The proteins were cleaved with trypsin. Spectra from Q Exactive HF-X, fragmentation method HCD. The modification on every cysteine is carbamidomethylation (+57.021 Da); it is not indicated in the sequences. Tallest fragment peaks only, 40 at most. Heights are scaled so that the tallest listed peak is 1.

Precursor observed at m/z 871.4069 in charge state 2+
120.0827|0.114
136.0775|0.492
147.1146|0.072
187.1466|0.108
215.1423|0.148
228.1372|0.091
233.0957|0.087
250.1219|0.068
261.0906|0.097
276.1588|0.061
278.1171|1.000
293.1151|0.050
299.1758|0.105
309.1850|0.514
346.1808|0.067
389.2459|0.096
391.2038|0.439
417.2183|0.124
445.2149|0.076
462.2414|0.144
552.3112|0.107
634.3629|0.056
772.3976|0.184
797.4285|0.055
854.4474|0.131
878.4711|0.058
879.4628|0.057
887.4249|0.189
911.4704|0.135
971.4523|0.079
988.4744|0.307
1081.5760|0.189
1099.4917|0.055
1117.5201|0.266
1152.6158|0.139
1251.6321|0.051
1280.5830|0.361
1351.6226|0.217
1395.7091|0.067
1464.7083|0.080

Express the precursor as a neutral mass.
From (m/z − 1.00728) × 2 we get 1740.799 Da.

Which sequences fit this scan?
YNLAYETN[+0.9840]GYYLEK (confidence 90%)

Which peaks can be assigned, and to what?
147.1146: y1
276.1588: y2
389.2459: y3
552.3112: y4
772.3976: y6
887.4249: y7
988.4744: y8
1117.5201: y9
1280.5830: y10
1351.6226: y11
1464.7083: y12
278.1171: b2
391.2038: b3
462.2414: b4
971.4523: y8-NH3
261.0906: b2-NH3
445.2149: b4-NH3
250.1219: a2
228.1372: int. NL
293.1151: int. YE
299.1758: int. NLA
136.0775: immonium Y